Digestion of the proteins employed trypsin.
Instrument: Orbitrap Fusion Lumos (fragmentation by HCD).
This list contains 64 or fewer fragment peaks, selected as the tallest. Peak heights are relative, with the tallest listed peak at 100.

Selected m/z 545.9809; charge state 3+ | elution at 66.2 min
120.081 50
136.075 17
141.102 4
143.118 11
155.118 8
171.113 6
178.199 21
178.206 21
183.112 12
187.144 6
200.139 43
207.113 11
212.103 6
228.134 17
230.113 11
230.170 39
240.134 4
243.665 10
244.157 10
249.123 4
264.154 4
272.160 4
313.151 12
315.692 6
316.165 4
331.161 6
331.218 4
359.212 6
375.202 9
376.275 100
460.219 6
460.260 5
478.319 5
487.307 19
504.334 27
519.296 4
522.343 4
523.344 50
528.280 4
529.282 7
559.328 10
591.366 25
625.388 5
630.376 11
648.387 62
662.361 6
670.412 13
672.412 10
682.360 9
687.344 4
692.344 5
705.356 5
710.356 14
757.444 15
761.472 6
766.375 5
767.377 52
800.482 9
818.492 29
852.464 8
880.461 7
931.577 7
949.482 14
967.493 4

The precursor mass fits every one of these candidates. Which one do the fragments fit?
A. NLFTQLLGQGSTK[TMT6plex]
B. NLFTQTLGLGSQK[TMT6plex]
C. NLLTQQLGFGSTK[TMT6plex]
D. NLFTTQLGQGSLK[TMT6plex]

Option B. b and y ion matches: 3 for A, 10 for B, 2 for C and 7 for D.

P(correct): 99%
Annotated peaks:
ion	m/z
immonium F	120.081
internal-LG-CO	143.118
internal-LG	171.113
a2	200.139
internal-TQ-H2O	212.103
b2	228.134
internal-TQ	230.113
tag ion	230.170
y2-NH3^2+	244.157
internal-FT	249.123
internal-TLG	272.160
internal-TQT-H2O	313.151
y4-H2O^2+	315.692
internal-TQT	331.161
b3	375.202
y1	376.275
y2-NH3	487.307
y2	504.334
y3	591.366
y4-H2O	630.376
y4	648.387
b6-H2O	687.344
b6	705.356
y5	761.472
y6-H2O	800.482
y6	818.492
y7	931.577